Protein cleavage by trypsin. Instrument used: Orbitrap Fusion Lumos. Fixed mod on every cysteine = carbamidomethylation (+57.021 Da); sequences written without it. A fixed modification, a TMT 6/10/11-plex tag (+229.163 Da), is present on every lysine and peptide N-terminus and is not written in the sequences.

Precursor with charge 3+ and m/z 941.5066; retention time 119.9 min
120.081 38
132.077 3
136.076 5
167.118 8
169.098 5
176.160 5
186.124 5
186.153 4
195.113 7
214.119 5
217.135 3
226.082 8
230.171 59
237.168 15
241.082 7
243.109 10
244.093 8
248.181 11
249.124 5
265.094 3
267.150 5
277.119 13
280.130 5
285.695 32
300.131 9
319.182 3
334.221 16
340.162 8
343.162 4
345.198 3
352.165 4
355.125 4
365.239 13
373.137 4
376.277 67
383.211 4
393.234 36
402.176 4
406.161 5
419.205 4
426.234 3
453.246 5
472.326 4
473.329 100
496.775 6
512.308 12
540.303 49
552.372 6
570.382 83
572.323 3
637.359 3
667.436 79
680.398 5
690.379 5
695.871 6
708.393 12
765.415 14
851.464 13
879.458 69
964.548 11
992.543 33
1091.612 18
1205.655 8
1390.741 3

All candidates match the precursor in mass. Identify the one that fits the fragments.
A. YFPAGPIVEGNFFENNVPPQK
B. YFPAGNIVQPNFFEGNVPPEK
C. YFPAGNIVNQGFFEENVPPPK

C, which is YFPAGNIVNQGFFEENVPPPK.

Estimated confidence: 99%
What each peak is:
imm. F	120.081
imm. Y	136.076
internal PP-28	167.118
internal PA	169.098
internal VN-28	186.124
internal PP	195.113
internal VN	214.119
internal EN-18	226.082
tag ion	230.171
y2^2	237.168
internal NQ	243.109
internal EN	244.093
internal FE-28	249.124
internal FE	277.119
y3^2	285.695
internal NQG	300.131
y4^2	334.221
internal PAGN	340.162
internal ENV	343.162
internal GFF	352.165
internal EEN-18	355.125
a1	365.239
internal EEN	373.137
y1	376.277
b1	393.234
internal FEE	406.161
internal PAGNI	453.246
y2	473.329
a2	512.308
b2	540.303
y3-18	552.372
y3	570.382
b3	637.359
y4	667.436
a4	680.398
b4-18	690.379
b4	708.393
b5	765.415
a6	851.464
b6	879.458
a7	964.548
b7	992.543
b8	1091.612
b9	1205.655
b11	1390.741